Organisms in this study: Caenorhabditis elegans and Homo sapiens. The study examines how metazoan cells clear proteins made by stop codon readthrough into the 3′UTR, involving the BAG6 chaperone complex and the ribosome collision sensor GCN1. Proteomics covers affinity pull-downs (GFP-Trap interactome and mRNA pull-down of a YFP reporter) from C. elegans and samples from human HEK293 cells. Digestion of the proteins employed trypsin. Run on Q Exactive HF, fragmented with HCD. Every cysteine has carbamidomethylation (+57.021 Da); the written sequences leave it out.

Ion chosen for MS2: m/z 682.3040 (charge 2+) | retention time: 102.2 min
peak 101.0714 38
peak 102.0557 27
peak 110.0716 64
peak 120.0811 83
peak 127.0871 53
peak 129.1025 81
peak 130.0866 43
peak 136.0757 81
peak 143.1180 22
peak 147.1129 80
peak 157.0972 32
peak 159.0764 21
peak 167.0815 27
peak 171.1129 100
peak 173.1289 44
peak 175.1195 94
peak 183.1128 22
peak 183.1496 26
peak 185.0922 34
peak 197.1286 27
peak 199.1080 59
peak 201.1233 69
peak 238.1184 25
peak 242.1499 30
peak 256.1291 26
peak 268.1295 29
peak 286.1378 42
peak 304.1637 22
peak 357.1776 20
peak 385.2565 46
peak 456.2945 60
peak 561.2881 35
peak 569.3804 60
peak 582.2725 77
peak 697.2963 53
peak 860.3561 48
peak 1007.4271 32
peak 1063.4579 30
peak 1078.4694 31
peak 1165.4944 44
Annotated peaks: 175.1195 y1 | 582.2725 y4 | 697.2963 y5 | 860.3561 y6 | 1007.4271 y7 | 1078.4694 y8 | 1165.4944 y9 | 199.1080 b2 | 286.1378 b3 | 357.1776 b4 | 268.1295 b3-H2O | 171.1129 a2 | 157.0972 int. PS-CO | 159.0764 int. SA | 167.0815 int. PS-H2O | 185.0922 int. PS | 238.1184 int. PSA-H2O | 256.1291 int. PSA | 102.0557 Imm-E | 120.0811 Imm-F | 136.0757 Imm-Y
Ranked matches:
1. TPSAFYN(+0.98)EFMR	confident
Error: +1.5 ppm
Protein match: Putative ATP synthase subunit f, mitochondrial (R53.4, Q22021)
Protein positions: 92-102
Protein's organism: Caenorhabditis elegans
Precursor neutral mass: 1362.593 Da